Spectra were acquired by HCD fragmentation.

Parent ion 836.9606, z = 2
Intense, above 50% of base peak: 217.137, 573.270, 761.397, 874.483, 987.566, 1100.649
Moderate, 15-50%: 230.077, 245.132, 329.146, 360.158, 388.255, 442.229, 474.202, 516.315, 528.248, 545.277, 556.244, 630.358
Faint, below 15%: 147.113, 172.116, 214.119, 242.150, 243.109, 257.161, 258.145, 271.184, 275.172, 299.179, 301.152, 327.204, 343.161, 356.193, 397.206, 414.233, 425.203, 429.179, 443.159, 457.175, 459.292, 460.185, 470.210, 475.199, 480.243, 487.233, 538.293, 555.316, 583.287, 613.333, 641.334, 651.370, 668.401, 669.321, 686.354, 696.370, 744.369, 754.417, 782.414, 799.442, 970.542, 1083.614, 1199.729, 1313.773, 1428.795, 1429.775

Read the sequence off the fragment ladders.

The precursor at m/z 836.9606, charge 2+, has a neutral mass of 1671.907 Da.

y series (read from the C-terminus; start 19.018, water plus a proton):
y1 147.113: +128.095 = K
y2 275.172: +128.059 = Q
y3 388.255: +113.083 = L/I
y4 459.292: +71.037 = A
y5 516.315: +57.023 = G
y6 630.358: +114.043 = N
y7 761.397: +131.039 = M
y8 874.483: +113.086 = L/I
y9 987.566: +113.083 = L/I
y10 1100.649: +113.083 = L/I
y11 1199.729: +99.080 = V
y12 1313.773: +114.044 = N
y13 1428.795: +115.022 = D
How far from the last y ion to MH+? 244.12 = a gap that could be F + P, or L/I + M

Reading the b ions from the N-terminus, with a proton (1.007) as the start:
b2 245.132: +244.125 = a gap that could be F + P, or L/I + M
b3 360.158: +115.026 = D
b4 474.202: +114.044 = N
b5 573.270: +99.068 = V
b6 686.354: +113.084 = L/I
b7 799.442: +113.088 = L/I

Reading, N- to C-terminus: <244.125>DNVLLLMNGALQK (unresolved stretches are given as masses). Leu and Ile weigh the same, so both are written L.

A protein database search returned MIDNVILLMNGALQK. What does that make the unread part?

MI weighs 244.125, for the gap of 244.125.
The whole peptide comes to 1671.905 Da, against 1671.907 measured.

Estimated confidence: 99%
Identified fragments: 147.113 -> y1, 214.119 -> internal NV, 217.137 -> a2, 230.077 -> internal DN, 242.150 -> internal LQ, 243.109 -> internal NGA, 245.132 -> b2, 257.161 -> y2-H2O, 258.145 -> y2-NH3, 275.172 -> y2, 327.204 -> internal NVI, 329.146 -> internal DNV, 343.161 -> internal IDN, 356.193 -> internal NGAL, 360.158 -> b3, 388.255 -> y3, 442.229 -> internal IDNV, 457.175 -> b4-NH3, 459.292 -> y4, 474.202 -> b4, 516.315 -> y5, 545.277 -> a5, 556.244 -> b5-NH3, 573.270 -> b5, 613.333 -> y6-NH3, 630.358 -> y6, 686.354 -> b6, 744.369 -> y7-NH3, 761.397 -> y7, 782.414 -> b7-NH3, 799.442 -> b7, 874.483 -> y8, 970.542 -> y9-NH3, 987.566 -> y9, 1100.649 -> y10, 1199.729 -> y11, 1313.773 -> y12, 1428.795 -> y13